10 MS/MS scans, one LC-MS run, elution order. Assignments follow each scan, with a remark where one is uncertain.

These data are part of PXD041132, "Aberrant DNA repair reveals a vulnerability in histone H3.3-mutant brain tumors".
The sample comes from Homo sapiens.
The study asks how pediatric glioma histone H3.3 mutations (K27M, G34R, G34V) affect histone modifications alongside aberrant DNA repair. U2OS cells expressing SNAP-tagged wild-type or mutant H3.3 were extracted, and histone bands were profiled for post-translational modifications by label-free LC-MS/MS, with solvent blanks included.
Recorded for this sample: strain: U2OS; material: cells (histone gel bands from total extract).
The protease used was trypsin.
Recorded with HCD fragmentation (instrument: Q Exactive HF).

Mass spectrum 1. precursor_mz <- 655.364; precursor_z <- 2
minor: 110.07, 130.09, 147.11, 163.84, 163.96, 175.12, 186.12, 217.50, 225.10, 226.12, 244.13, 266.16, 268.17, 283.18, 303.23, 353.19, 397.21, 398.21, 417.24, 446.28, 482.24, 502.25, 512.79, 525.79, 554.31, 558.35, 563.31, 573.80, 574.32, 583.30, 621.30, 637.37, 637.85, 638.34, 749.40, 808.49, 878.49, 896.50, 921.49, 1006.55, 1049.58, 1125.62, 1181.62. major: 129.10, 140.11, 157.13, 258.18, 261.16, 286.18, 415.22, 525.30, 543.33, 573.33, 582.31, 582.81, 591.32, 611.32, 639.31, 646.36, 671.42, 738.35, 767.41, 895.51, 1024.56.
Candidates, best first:
1. K(+56.03)TESHKPGKNK | 65%
2. (+56.03)-KTESHKPGKNK | 25%
The site of the modification is ambiguous.
Organism: Homo sapiens
Fragment matches for the leading candidate: 110.07 (imm(H)), 129.10 (y(1)-H2O), 130.09 (y(1)-NH3), 147.11 (y(1)), 157.13 (a(1)), 186.12 (int(GK)), 225.10 (int(SH)), 244.13 (y(2)-NH3), 258.18 (a(2)), 261.16 (y(2)), 266.16 (int(HK)), 268.17 (b(2)-H2O), 283.18 (int(KPG)), 286.18 (b(2)), 353.19 (int(SHK)), 397.21 (b(3)-H2O), 415.22 (b(3)), 446.28 (y(4)), 502.25 (b(4)), 512.79 (y(9)++), 525.30 (b(9)++), 543.33 (y(5)), 554.31 (y(10)-H2O++), 563.31 (y(10)++), 573.80 (b(10)-NH3++), 582.31 (b(10)++), 582.81 (b(10)++ iso1), 611.32 (a(5)), 621.30 (b(5)-H2O), 639.31 (b(5)), 646.36 (parent-H2O++), 671.42 (y(6)), 749.40 (b(6)-H2O), 767.41 (b(6)), 808.49 (y(7)), 878.49 (y(8)-NH3), 895.51 (y(8)), 921.49 (b(8)), 1006.55 (y(9)-H2O), 1024.56 (y(9)), 1049.58 (b(9)), 1125.62 (y(10))

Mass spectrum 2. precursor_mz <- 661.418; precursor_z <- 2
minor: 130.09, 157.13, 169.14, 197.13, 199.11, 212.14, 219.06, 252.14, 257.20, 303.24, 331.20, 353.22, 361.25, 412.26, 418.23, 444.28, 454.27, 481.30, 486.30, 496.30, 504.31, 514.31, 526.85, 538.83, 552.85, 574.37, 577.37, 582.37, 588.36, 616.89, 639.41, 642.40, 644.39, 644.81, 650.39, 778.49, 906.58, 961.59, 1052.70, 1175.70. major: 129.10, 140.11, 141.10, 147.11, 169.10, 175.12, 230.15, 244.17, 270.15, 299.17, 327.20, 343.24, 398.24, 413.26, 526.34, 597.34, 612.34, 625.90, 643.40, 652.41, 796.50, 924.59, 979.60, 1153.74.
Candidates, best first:
1. APTKKPK(+56.03)ATPVK | 85%
Organism: Homo sapiens
Fragment matches: 129.10 (y(1)-H2O), 130.09 (y(1)-NH3), 141.10 (a(2)), 147.11 (y(1)), 169.10 (b(2)), 169.14 (int(PV-CO)), 197.13 (int(PV)), 199.11 (int(PT)), 212.14 (int(TK-H2O)), 230.15 (int(TK)), 252.14 (b(3)-H2O), 257.20 (int(KK)), 270.15 (b(3)), 327.20 (int(PTK)), 343.24 (y(3)), 353.22 (int(PK(+56.03)A)), 398.24 (b(4)), 444.28 (y(4)), 454.27 (int(PK(+56.03)AT)), 481.30 (b(9)-H2O++), 526.34 (b(5)), 526.85 (y(9)++), 538.83 (b(10)++), 577.37 (y(10)++), 588.36 (b(11)++), 616.89 (y(11)-H2O++), 625.90 (y(11)++), 650.39 (int(PK(+56.03)ATPV)), 652.41 (parent-H2O++), 778.49 (y(7)-H2O), 796.50 (y(7)), 906.58 (y(8)-H2O), 924.59 (y(8)), 961.59 (b(9)-H2O), 979.60 (b(9)), 1052.70 (y(9)), 1153.74 (y(10))

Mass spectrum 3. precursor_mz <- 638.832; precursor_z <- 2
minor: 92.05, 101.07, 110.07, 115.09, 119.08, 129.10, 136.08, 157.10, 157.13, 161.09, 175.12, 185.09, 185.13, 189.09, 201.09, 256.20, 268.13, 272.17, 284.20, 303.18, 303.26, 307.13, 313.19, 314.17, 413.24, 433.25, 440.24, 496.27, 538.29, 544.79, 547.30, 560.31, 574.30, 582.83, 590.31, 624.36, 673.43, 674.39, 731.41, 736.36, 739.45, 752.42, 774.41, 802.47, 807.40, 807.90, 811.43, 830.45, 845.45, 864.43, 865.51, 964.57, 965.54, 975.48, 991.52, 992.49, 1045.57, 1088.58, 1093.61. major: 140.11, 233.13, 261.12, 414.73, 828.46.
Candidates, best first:
1. TSPYPGSK(+56.03)VER | 85%
Organism: Homo sapiens
Fragment matches: 136.08 (imm(Y)), 157.10 (int(SP-CO)), 161.09 (a(2)), 175.12 (y(1)), 185.09 (int(SP)), 189.09 (b(2)), 233.13 (int(PY-CO)), 256.20 (int(K(+56.03)V-CO)), 261.12 (int(PY)), 268.13 (b(3)-H2O), 284.20 (int(K(+56.03)V)), 413.24 (int(K(+56.03)VE)), 414.73 (y(7)++), 496.27 (y(8)++), 544.79 (y(9)++), 674.39 (y(5)), 731.41 (y(6)), 811.43 (y(7)-NH3), 828.46 (y(7)), 991.52 (y(8)), 1088.58 (y(9))

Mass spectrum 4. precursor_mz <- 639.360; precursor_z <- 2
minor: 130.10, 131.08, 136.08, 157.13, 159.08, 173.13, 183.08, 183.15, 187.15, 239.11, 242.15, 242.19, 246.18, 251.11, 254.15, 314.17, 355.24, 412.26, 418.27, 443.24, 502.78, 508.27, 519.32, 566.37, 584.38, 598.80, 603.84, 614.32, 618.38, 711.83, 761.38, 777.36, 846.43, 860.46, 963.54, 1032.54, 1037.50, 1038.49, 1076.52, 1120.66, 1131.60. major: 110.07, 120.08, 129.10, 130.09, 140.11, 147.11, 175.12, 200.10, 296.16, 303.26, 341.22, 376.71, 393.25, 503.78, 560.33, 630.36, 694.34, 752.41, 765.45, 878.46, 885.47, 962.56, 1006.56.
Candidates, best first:
1. ASIKK(+56.03)GEDFVK | 90%
Organism: Homo sapiens
Fragment matches: 120.08 (imm(F)), 129.10 (y(1)-H2O), 130.09 (y(1)-NH3), 131.08 (a(2)), 147.11 (y(1)), 159.08 (b(2)), 242.15 (int(K(+56.03)G)), 242.19 (int(IK)), 246.18 (y(2)), 254.15 (b(3)-H2O), 393.25 (y(3)), 443.24 (b(8)++), 503.78 (y(8)++), 508.27 (y(4)), 560.33 (y(9)++), 566.37 (b(5)-H2O), 584.38 (b(5)), 603.84 (y(10)++), 630.36 (parent-H2O++), 694.34 (y(6)), 860.46 (y(7)-H2O), 878.46 (y(7)), 885.47 (b(8)), 1006.56 (y(8)), 1032.54 (b(9)), 1131.60 (b(10))

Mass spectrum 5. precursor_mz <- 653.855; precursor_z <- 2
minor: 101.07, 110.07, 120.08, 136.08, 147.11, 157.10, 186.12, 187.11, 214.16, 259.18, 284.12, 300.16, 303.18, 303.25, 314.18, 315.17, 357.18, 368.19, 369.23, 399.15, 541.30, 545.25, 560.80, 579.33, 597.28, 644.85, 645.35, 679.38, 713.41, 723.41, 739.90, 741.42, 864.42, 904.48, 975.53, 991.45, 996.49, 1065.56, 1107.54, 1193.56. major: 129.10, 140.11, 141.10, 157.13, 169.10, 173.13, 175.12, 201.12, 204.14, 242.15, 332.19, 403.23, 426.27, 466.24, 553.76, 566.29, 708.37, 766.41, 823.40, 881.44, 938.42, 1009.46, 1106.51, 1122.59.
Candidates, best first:
1. K(+56.03)GK(+56.03)DSLYAQGK | 50%
2. (+56.03)-KGK(+56.03)DSLYAQGK | 40%
The site of the modification is ambiguous.
Organism: Homo sapiens
Fragment matches for the leading candidate: 101.07 (imm(Q)), 129.10 (y(1)-H2O), 136.08 (imm(Y)), 147.11 (y(1)), 157.13 (a(1)), 186.12 (y(2)-H2O), 187.11 (y(2)-NH3), 204.14 (y(2)), 214.16 (a(2)), 242.15 (b(2)), 314.18 (y(3)-H2O), 315.17 (y(3)-NH3), 332.19 (y(3)), 357.18 (int(GK(+56.03)D)), 403.23 (y(4)), 426.27 (b(3)), 541.30 (b(4)), 566.29 (y(5)), 644.85 (parent-H2O++), 645.35 (parent-NH3++), 679.38 (y(6)), 723.41 (b(6)-H2O), 741.42 (b(6)), 766.41 (y(7)), 864.42 (y(8)-NH3), 881.44 (y(8)), 904.48 (b(7)), 975.53 (b(8)), 1065.56 (y(9)), 1122.59 (y(10))

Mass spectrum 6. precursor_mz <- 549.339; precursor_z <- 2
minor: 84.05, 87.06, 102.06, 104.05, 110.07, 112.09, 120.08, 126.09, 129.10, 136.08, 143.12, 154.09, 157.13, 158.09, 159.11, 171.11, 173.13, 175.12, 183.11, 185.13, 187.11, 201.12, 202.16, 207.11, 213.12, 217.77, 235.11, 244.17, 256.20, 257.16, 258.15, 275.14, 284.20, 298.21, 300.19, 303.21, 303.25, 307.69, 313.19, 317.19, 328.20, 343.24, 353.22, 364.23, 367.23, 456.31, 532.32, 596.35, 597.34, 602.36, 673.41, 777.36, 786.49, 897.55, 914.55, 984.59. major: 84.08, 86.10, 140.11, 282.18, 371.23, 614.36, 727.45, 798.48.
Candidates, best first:
1. LSVAIPK(+56.03)ASR | 90%
Organism: Homo sapiens
Fragment matches: 86.10 (imm(L/I)), 112.09 (imm(R-NH3)), 143.12 (int(VA-CO)), 157.13 (int(AI-CO)), 158.09 (y(1)-NH3), 159.11 (int(SV-CO)), 171.11 (int(VA)), 173.13 (a(2)), 175.12 (y(1)), 183.11 (b(2)-H2O), 185.13 (int(AI)), 187.11 (int(SV)), 201.12 (b(2)), 258.15 (int(SVA)), 282.18 (b(3)-H2O), 284.20 (int(VAI)), 300.19 (b(3)), 307.69 (y(5)++), 343.24 (a(4)), 353.22 (b(4)-H2O), 364.23 (y(6)++), 371.23 (b(4)), 596.35 (y(5)-H2O), 597.34 (y(5)-NH3), 614.36 (y(5)), 727.45 (y(6)), 798.48 (y(7)), 897.55 (y(8)), 984.59 (y(9))

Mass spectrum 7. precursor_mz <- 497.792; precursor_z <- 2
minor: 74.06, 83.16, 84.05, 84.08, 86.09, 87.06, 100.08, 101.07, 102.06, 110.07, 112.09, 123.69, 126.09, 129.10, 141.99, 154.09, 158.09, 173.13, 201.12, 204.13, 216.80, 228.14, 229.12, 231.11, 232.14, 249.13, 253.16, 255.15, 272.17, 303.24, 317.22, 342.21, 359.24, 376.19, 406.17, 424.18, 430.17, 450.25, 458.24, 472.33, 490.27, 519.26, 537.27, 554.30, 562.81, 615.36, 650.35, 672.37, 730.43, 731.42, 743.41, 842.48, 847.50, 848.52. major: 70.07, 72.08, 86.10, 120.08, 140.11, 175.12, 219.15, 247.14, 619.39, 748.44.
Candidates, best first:
1. FVEFLK(+56.03)R | 90%
Fragment matches: 72.08 (imm(V)), 84.05 (imm(E-H2O)), 86.10 (imm(L/I)), 102.06 (imm(E)), 112.09 (imm(R-NH3)), 120.08 (imm(F)), 158.09 (y(1)-NH3), 175.12 (y(1)), 201.12 (int(VE-CO)), 219.15 (a(2)), 229.12 (int(VE)), 247.14 (b(2)), 342.21 (y(2)-NH3), 359.24 (y(2)), 376.19 (b(3)), 472.33 (y(3)), 619.39 (y(4)), 730.43 (y(5)-H2O), 748.44 (y(5)), 847.50 (y(6))

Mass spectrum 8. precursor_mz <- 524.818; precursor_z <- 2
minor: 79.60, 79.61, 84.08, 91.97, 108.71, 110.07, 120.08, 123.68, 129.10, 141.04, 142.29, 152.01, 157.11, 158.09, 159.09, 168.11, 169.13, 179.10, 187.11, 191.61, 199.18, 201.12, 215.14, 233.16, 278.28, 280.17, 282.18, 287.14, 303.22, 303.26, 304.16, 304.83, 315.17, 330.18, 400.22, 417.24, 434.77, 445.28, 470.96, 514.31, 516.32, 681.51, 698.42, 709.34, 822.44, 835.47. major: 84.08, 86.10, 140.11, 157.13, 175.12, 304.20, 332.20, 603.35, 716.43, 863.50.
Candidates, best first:
1. K(+56.03)FLSVLER at M+1 | 70%
Fragment matches: 86.10 (imm(L/I)), 120.08 (imm(F)), 157.11 (y(1)-H2O), 157.13 (a(1)), 158.09 (y(1)-NH3), 175.12 (y(1)), 187.11 (int(SV)), 201.12 (int(LS)), 287.14 (y(2)-NH3), 304.16 (y(2)), 304.20 (a(2)), 315.17 (b(2)-NH3), 332.20 (b(2)), 400.22 (y(3)-NH3), 417.24 (y(3)), 445.28 (b(3)), 516.32 (y(4)), 603.35 (y(5)), 698.42 (y(6)-H2O), 716.43 (y(6)), 863.50 (y(7))

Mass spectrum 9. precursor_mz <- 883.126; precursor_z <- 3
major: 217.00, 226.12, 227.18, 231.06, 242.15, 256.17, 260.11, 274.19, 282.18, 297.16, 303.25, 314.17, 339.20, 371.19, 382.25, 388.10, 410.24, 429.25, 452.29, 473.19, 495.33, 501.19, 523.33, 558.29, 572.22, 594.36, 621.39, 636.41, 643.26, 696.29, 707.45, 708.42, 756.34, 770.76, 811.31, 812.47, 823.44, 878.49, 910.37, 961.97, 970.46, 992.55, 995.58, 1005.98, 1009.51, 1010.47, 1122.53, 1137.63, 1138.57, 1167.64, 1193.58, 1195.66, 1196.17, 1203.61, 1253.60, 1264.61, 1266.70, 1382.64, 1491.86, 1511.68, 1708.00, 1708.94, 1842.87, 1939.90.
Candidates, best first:
1. APQLLIAPFK(+56.03)EEDEWDSPHIVR at M+1 | 90%
Organism: Homo sapiens
Fragment matches: 274.19 (y(2)), 282.18 (int(IAP)), 297.16 (b(3)), 339.20 (int(PQL)), 382.25 (a(4)), 410.24 (b(4)), 429.25 (int(PFK(+56.03))), 452.29 (int(PQLL)), 495.33 (a(5)), 523.33 (b(5)), 558.29 (int(PFK(+56.03)E)), 621.39 (y(5)), 636.41 (b(6)), 707.45 (b(7)), 708.42 (y(6)), 756.34 (y(12)++), 823.44 (y(7)), 970.46 (y(15)++), 1005.98 (y(16)++), 1138.57 (y(9)), 1253.60 (y(10)), 1382.64 (y(11)), 1511.68 (y(12)), 1842.87 (y(14))

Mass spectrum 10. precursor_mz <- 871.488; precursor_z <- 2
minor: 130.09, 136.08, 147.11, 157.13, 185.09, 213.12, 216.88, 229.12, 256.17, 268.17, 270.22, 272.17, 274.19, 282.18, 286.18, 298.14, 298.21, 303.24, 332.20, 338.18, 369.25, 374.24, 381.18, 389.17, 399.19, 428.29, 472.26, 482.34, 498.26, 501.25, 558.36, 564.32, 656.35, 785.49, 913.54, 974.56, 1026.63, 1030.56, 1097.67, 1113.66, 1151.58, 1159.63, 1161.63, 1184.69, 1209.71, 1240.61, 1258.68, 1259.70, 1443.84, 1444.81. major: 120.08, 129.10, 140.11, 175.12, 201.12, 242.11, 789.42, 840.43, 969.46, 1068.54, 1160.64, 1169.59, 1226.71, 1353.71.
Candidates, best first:
1. DLSTVEALQNLK(+56.03)NLK | 90%
Organism: Homo sapiens
Fragment matches: 129.10 (y(1)-H2O), 130.09 (y(1)-NH3), 147.11 (y(1)), 201.12 (a(2)), 229.12 (b(2)), 298.14 (b(3)-H2O), 374.24 (y(3)), 399.19 (b(4)-H2O), 498.26 (b(5)-H2O), 558.36 (y(4)), 785.49 (y(6)), 789.42 (b(14)-H2O++), 913.54 (y(7)), 1026.63 (y(8)), 1097.67 (y(9)), 1226.71 (y(10))